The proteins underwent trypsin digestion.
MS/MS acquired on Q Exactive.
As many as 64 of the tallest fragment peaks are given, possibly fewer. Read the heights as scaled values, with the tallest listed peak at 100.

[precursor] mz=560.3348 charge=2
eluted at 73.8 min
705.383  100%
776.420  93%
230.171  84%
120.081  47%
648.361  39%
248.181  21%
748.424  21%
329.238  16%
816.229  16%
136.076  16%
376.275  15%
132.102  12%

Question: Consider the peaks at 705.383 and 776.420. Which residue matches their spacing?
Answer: It works out to 71.037, which fits alanine (A) (residue mass 71.037).

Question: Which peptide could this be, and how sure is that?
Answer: [+229.1629]-VMSTGAVLL, probability 0.99

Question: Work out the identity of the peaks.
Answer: [(132.102, "y1"), (230.171, "tag ion"), (329.238, "b1"), (648.361, "b4"), (705.383, "b5"), (748.424, "a6"), (776.420, "b6")]